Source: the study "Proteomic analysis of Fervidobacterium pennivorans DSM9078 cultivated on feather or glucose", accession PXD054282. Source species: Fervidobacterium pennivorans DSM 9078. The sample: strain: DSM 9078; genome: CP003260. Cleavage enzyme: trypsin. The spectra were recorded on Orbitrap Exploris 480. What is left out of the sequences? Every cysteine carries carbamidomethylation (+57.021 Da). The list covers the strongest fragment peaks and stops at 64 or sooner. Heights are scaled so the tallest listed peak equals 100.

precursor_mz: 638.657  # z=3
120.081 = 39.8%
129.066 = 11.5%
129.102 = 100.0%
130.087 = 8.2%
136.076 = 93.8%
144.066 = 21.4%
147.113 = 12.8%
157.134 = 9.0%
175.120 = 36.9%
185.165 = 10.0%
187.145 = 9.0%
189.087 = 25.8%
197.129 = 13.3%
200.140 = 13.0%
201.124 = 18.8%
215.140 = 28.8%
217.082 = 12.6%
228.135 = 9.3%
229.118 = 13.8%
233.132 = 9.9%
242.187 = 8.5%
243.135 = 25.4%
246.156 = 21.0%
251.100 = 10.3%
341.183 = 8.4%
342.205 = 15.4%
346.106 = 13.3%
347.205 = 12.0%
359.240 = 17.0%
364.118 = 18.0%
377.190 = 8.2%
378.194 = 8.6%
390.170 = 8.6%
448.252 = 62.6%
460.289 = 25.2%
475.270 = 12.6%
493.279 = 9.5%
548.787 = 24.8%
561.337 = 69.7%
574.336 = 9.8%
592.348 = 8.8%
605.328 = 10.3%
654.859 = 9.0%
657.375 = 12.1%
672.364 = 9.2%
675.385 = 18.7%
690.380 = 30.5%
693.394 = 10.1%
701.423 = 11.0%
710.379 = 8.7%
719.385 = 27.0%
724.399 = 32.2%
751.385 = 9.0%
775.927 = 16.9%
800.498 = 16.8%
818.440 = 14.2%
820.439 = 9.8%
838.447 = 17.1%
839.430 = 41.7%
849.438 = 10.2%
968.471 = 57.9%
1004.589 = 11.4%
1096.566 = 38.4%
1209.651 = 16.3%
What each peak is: {"imm. Y": 136.076, "y1": 175.120, "IT-28 internal": 187.145, "a2": 189.087, "IT-18 internal": 197.129, "EV-28 internal": 201.124, "IT internal": 215.140, "b2": 217.082, "EV internal": 229.118, "IK internal": 242.187, "LE internal": 243.135, "y2": 246.156, "LEV internal": 342.205, "b3-18": 346.106, "y3": 347.205, "b3": 364.118, "M[+15.9949]LE internal": 390.170, "y4": 448.252, "y9^2": 548.787, "y5": 561.337, "y10^2": 605.328, "y11^2": 654.859, "y12-18^2": 710.379, "y12^2": 719.385, "y6": 724.399, "y13^2": 775.927, "y7": 839.430, "y14^2": 849.438, "y8": 968.471, "y9": 1096.566, "y10": 1209.651}
Assignment: DTM[+15.9949]LEVIKEDYITTAR
Match confidence: 0.99
Bond coverage: 14 of 15
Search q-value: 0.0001
Organism: Fervidobacterium pennivorans
Precursor neutral mass: 1912.949 Da
Order not fixed by the main ion series: D1-T2